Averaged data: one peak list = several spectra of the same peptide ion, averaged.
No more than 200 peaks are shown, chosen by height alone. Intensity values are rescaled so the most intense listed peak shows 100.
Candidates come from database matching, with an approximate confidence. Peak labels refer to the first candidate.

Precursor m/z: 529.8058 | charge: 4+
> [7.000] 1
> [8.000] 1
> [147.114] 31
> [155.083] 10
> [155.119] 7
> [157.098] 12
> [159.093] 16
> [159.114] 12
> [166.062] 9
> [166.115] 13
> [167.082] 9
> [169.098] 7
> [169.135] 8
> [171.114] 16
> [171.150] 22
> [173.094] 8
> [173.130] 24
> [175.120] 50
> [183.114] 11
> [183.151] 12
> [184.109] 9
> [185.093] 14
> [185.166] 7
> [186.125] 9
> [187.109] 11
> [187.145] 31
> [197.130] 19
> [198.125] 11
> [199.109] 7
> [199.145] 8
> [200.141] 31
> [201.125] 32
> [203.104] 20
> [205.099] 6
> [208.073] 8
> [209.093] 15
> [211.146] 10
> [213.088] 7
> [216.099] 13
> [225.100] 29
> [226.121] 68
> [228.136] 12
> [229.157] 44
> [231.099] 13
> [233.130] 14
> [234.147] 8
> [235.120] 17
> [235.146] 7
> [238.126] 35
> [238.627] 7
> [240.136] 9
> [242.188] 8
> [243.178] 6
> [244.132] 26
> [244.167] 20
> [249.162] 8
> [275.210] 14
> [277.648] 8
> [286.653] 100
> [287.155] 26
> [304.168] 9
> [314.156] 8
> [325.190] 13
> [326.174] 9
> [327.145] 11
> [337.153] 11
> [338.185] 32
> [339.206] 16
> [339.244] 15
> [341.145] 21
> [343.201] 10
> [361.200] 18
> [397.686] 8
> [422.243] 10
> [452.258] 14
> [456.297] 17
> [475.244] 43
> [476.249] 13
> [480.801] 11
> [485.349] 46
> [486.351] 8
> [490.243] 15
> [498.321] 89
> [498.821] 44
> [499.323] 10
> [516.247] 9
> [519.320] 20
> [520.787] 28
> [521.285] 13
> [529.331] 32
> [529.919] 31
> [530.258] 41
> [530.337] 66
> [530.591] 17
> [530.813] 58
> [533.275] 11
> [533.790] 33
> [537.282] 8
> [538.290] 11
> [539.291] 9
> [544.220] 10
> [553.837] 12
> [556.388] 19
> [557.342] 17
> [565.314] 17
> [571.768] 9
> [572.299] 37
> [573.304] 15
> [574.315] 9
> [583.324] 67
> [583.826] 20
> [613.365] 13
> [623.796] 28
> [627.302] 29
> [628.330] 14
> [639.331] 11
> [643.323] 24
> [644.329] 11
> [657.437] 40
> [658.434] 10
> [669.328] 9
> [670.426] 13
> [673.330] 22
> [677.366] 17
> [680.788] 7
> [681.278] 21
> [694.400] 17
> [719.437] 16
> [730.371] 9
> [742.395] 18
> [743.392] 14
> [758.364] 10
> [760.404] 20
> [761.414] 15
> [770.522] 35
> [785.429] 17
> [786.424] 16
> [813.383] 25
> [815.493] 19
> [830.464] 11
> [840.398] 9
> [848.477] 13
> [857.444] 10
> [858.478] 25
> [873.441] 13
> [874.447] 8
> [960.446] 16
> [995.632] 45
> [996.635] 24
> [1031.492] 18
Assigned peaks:
y9^2+	498.321
y4	485.349
y9	995.632
y9^2+ iso1	498.821
y6	657.437
y7	770.522
a2	200.141
y1	147.114
y9 iso1	996.635
b7-H2O	760.404
y5	556.388
b6	677.366
b3-NH3	339.206
int. PLK	339.244
b7-H2O iso1	761.414
y2	275.210
int. QLT-H2O	325.190
y11^2+	613.365
b2	228.136
y10-H2O^2+	553.837
int. QLT	343.201
y9^2+ iso2	499.323
y6 iso1	658.434
y4 iso1	486.351
y4^2+	243.178
Peptide matches:
- NLKASYTLTEPQLTAPLKK (confidence 0.99)
Theoretical neutral mass: 2115.1940 Da
Bonds covered: 10 of 18
Species: Escherichia coli

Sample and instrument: Source organism: Escherichia coli. Fragmentation technique: HCD.